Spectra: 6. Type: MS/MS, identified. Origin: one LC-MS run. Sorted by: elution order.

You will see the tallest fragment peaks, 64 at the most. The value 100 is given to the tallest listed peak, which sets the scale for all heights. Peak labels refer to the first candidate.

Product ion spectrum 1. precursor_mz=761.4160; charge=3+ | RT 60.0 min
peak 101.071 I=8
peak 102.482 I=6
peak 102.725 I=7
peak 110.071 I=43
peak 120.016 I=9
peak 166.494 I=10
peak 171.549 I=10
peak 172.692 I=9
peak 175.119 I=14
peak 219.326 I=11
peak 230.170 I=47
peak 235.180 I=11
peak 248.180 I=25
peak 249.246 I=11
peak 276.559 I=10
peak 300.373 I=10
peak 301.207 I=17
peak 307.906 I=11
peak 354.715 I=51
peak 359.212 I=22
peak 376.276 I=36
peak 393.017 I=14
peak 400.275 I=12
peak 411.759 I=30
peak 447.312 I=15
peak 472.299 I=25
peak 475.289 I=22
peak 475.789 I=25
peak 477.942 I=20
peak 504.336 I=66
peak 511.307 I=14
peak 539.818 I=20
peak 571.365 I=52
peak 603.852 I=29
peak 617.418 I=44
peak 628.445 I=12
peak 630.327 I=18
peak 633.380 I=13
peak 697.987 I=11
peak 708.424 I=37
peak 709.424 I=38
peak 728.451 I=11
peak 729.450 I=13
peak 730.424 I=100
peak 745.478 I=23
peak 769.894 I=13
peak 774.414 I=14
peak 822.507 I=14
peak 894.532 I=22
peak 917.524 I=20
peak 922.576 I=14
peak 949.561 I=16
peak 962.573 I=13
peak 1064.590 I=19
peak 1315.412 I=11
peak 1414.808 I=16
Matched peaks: 101.071 = imm. Q, 110.071 = imm. H, 230.170 = cleaved tag, 354.715 = b4^2, 359.212 = b1, 376.276 = y1, 447.312 = y2, 472.299 = b2, 475.289 = b6^2, 475.789 = b6^2 M+1, 504.336 = y3, 571.365 = b3, 617.418 = y4, 708.424 = b4, 728.451 = y5-NH3, 745.478 = y5, 917.524 = y7, 949.561 = b6
Call: (tmt)-EIVHLQAGQC(cam)GN(deam)QIGAK(tmt)
How sure: confident, 98%
Not ruled out: n/a
Explained intensity: 46%; Order not fixed by the main ion series: L5-Q6, A7-C10, G11-N12

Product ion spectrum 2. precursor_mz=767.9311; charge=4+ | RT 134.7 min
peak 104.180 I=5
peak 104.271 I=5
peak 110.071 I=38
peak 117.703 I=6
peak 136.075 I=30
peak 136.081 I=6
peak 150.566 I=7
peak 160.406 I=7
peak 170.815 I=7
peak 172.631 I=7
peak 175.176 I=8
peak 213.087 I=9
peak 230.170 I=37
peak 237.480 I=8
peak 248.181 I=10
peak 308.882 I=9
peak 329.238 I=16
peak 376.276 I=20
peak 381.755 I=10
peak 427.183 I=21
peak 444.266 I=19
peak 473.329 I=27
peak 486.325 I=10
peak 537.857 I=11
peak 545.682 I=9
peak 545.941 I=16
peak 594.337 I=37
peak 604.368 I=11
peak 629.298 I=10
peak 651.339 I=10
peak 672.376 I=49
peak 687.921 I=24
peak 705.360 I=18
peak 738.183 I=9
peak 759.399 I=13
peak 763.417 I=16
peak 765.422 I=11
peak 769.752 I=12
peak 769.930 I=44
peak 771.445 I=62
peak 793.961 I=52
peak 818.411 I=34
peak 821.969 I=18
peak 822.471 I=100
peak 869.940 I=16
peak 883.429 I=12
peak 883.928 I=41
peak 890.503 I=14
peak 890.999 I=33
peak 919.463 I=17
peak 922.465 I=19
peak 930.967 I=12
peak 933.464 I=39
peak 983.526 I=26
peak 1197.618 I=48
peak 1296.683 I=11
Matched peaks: 213.087 = internal PD, 230.170 = cleaved tag, 329.238 = b1, 376.276 = y1, 427.183 = internal DVPD, 444.266 = b2, 473.329 = y2, 537.857 = y5^2, 604.368 = y3, 672.376 = b4, 687.921 = y7^2, 763.417 = prec-NH3^4, 771.445 = b5, 793.961 = y9^2, 822.471 = y10^2, 983.526 = b7, 1197.618 = b9, 1296.683 = b10
Call: (tmt)-VDIDVPDVDVQGPDWNLK(tmt)MPK(tmt) at M+1
How sure: fairly confident, 90%
Not ruled out: n/a
Explained intensity: 48%; Order not fixed by the main ion series: I3-D4, P6-D7, V8-D9, P13-D14, W15-N16, L17-K18

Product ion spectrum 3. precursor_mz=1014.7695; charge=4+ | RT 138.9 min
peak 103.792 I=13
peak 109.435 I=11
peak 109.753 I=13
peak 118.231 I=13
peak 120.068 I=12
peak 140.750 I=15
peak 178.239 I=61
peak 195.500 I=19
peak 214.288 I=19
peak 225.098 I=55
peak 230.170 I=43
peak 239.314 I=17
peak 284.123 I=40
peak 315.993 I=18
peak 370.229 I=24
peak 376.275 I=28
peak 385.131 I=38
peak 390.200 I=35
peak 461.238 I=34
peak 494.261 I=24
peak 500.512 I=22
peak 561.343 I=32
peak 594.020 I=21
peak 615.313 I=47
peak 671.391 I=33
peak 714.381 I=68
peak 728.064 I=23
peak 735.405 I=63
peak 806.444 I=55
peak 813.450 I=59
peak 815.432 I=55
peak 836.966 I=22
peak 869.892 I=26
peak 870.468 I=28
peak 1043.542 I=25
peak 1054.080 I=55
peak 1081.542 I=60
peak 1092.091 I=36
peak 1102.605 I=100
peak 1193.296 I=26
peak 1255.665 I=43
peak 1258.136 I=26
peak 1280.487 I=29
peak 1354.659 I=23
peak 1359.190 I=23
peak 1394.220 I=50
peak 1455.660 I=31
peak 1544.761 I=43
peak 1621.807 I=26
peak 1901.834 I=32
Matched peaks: 230.170 = cleaved tag, 390.200 = b1, 461.238 = b2, 615.313 = b4, 671.391 = y9^2, 714.381 = b5, 728.064 = y16^3, 813.450 = b6, 815.432 = y18^3, 870.468 = b7, 1081.542 = y26^3, 1394.220 = y21^2, 1544.761 = y24^2, 1621.807 = y26^2
Call: (tmt)-C(cam)APGVVGPTEADIDFDIIRNDNDTFTVK(tmt)YTPR at M+1
How sure: fairly confident, 85%
Not ruled out: n/a
Explained intensity: 35%; Order not fixed by the main ion series: P3-G4, T9-A11, D12-D14, F15-D16, I17-D23, T24-R32

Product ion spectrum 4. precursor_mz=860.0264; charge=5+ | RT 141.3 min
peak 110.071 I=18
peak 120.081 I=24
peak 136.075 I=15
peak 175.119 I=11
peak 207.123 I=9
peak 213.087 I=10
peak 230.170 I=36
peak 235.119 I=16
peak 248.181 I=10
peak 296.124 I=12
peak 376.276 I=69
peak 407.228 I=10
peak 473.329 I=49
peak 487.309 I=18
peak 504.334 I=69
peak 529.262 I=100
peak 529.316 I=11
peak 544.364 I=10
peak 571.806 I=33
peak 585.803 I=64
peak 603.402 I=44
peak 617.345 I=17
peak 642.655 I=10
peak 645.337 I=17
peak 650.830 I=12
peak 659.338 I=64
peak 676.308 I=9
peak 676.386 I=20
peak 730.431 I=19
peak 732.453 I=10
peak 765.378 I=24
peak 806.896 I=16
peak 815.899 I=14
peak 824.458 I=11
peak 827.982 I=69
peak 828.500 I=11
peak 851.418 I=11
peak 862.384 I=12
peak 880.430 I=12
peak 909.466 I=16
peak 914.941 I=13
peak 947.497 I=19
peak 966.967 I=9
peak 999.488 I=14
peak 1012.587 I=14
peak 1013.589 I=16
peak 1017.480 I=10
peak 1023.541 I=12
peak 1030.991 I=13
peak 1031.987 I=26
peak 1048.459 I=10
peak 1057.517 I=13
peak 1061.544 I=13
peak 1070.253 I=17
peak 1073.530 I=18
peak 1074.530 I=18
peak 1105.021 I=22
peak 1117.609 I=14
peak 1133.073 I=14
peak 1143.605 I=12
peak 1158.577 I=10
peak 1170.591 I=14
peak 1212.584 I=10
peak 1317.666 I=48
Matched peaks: 110.071 = imm. H, 120.081 = imm. F, 207.123 = internal PH-CO, 213.087 = internal PD, 230.170 = cleaved tag, 235.119 = internal PH, 376.276 = y1, 407.228 = b5^2, 487.309 = y2-NH3, 504.334 = y2, 529.262 = b7^2, 529.316 = b3, 585.803 = b8^2, 603.402 = y3, 659.338 = b9^2, 676.386 = b4, 765.378 = b11^2, 806.896 = b12-H2O^2, 815.899 = b12^2, 851.418 = b13^2, 947.497 = y14^2, 1057.517 = b7, 1074.530 = prec^4, 1117.609 = y8, 1170.591 = b8, 1317.666 = b9
Call: (tmt)-AVEFHEDLFPDTAGC(cam)IPASDPHAWWVGSNQQVQK(tmt) at M+1
How sure: fairly confident, 90%
Not ruled out: n/a
Explained intensity: 55%; Order not fixed by the main ion series: A1-E3, E6-D7, P10-D11, G14-D20, P21-V26, G27-Q31

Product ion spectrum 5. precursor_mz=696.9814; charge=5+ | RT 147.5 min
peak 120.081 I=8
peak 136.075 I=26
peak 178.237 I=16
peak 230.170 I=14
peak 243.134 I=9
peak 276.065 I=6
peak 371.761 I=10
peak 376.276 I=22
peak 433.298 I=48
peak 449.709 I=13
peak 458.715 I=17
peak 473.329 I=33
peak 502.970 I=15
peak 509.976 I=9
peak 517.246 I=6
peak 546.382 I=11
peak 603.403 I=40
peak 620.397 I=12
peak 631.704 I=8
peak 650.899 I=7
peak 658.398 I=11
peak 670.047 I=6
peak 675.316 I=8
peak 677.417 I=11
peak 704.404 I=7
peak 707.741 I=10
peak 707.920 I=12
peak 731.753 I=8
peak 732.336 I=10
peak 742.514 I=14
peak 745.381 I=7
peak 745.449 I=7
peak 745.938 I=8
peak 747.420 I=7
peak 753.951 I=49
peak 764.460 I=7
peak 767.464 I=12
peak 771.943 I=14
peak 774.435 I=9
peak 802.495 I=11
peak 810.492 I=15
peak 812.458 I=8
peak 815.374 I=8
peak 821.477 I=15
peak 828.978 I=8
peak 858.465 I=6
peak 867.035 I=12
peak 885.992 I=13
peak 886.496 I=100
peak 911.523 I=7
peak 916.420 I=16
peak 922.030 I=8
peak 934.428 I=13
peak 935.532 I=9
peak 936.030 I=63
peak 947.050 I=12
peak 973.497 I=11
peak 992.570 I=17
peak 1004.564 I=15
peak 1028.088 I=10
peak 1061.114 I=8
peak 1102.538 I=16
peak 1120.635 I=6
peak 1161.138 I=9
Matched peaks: 230.170 = cleaved tag, 371.761 = y4^2, 502.970 = y11^3, 517.246 = b3, 631.704 = y14^3, 670.047 = y15^3, 675.316 = b5, 707.741 = y16^3, 732.336 = b6, 742.514 = y4, 753.951 = y11^2, 774.435 = y18^3, 810.492 = y12^2, 815.374 = b7-H2O, 867.035 = y13^2, 916.420 = b8-H2O, 934.428 = b8, 947.050 = y14^2, 1004.564 = y15^2, 1061.114 = y16^2, 1161.138 = y18^2
Call: (tmt)-DGN(deam)ASGTTLLEALDC(cam)ILPPTRPTDK(tmt)PLR
How sure: fairly confident, 85%
Not ruled out: n/a
Explained intensity: 28%; Order not fixed by the main ion series: D1-N3, A4-S5, E11-A12, P18-D24, K25-R28

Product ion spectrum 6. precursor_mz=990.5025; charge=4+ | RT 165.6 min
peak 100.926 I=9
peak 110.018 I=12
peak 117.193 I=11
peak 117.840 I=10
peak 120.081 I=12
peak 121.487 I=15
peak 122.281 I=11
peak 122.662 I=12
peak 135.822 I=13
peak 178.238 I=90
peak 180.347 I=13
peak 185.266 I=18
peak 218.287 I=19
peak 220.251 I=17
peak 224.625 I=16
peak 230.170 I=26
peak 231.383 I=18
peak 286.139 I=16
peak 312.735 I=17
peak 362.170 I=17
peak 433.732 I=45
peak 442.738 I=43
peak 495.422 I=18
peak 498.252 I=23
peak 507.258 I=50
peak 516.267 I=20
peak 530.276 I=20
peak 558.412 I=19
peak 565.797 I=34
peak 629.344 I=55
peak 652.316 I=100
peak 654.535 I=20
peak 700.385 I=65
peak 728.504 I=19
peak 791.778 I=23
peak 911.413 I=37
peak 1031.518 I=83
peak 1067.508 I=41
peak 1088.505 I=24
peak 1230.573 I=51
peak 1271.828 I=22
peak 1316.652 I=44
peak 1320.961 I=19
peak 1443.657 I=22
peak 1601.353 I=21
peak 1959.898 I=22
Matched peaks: 120.081 = imm. F, 230.170 = cleaved tag, 286.139 = internal VAD, 362.170 = internal VDF, 530.276 = b3, 629.344 = b4, 652.316 = y6, 700.385 = b5, 911.413 = y8, 1031.518 = b8, 1067.508 = y10, 1230.573 = y11, 1316.652 = b11
Call: (tmt)-GENVATTEVADIVGLVDFVQEVNVYGVC(cam)VPGHEGR at M+1
How sure: fairly confident, 90%
Not ruled out: n/a
Explained intensity: 43%; Order not fixed by the main ion series: G1-N3, T6-E8, V9-D11, I12-V24, G26-V27, C28-V29, P30-R35

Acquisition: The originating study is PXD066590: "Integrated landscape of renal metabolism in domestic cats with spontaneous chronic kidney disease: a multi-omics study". The origin of the sample is Felis catus. The sample: material: kidney medulla. Digested with trypsin. Instrument: Orbitrap Fusion Lumos.